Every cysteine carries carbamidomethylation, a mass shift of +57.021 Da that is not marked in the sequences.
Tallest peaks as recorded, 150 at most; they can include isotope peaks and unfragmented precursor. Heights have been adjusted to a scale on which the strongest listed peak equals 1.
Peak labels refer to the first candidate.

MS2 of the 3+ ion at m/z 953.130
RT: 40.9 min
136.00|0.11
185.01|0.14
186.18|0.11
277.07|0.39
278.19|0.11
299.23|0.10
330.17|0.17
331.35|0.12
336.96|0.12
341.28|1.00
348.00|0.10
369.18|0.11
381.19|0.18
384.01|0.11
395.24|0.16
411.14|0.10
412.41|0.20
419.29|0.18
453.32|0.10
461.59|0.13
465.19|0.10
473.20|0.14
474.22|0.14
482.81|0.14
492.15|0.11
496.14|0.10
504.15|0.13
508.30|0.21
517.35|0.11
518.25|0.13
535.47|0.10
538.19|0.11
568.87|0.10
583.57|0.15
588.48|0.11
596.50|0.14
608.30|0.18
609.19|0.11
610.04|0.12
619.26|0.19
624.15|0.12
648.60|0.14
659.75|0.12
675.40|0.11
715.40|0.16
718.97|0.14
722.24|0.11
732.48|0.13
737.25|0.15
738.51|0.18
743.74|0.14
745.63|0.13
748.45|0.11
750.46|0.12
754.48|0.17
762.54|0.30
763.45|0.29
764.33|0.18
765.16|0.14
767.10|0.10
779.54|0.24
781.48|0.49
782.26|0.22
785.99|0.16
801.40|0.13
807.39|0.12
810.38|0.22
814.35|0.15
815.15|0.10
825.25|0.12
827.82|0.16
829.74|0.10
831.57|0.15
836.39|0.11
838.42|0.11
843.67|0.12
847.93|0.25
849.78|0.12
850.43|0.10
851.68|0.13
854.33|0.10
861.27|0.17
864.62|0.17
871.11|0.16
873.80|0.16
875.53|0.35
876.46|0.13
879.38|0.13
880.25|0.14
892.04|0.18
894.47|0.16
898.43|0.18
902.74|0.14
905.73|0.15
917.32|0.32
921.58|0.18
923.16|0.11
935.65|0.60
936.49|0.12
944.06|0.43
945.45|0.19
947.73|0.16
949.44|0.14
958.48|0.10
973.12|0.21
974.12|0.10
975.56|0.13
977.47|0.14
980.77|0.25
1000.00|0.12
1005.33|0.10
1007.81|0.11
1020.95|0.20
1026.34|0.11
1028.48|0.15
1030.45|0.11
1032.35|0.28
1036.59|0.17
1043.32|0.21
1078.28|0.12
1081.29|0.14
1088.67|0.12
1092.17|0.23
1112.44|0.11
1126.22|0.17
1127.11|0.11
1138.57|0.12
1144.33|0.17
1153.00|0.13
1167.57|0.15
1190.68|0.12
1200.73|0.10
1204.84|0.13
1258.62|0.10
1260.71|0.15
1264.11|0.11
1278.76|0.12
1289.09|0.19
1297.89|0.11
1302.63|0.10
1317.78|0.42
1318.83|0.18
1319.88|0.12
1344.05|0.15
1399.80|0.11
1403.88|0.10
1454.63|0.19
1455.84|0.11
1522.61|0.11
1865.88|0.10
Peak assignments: 341.28 is y3 +PPK | 762.54 is y7 | 875.53 is y8 +L | 1260.71 is y12 | 1317.78 is y13 +G | 873.80 is y18^2 | 917.32 is y19^2 +S | 277.07 is b2 +FE | 1112.44 is b9 | 827.82 is b16^2 | 395.24 is y4-17 | 879.38 is b7-18 | 1865.88 is b18-18 | 876.46 is y8 M+1 | 1318.83 is y13 M+1
Peptide matches:
1) FEYNDDLQSGGQSVGGTQVLNHVAPPK - 90%
Modifications: none | Formula: C124H189N35O43 | Calculated mass: 2856.3678 Da | Matched intensity: 17% | Bonds covered: 9 of 26 | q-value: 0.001 | Order not shown by the fragments: F1-E2, Y3-Q8, G10-V14, T17-V19, N21-A24, P25-K27

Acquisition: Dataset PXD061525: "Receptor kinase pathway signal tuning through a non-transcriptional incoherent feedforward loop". Sample species: Arabidopsis thaliana. Proteolysis was carried out with trypsin. Data acquired on Orbitrap Fusion. MS2 resolution: low (0.5 m/z tolerance).